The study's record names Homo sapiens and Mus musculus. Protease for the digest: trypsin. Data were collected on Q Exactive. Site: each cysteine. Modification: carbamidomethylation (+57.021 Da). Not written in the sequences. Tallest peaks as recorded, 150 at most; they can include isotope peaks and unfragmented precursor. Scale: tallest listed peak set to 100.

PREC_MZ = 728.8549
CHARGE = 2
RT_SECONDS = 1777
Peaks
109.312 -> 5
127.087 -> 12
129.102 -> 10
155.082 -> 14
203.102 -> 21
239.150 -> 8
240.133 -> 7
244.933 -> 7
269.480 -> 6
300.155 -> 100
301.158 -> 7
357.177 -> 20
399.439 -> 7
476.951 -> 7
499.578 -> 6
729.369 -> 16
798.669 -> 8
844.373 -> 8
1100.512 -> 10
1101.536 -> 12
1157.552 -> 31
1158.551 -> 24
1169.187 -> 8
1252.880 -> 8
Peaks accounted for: 127.09 internal PG-CO, 155.08 internal PG, 203.10 y2, 239.15 b2-H2O, 240.13 b2-NH3, 300.16 y3, 301.16 y3+i, 357.18 y4, 1157.55 b13, 1158.55 b13+i
Proposed sequence: KQPGGQSSTASAGPPS
ID confidence: possible
Precursor neutral mass: 1455.695 Da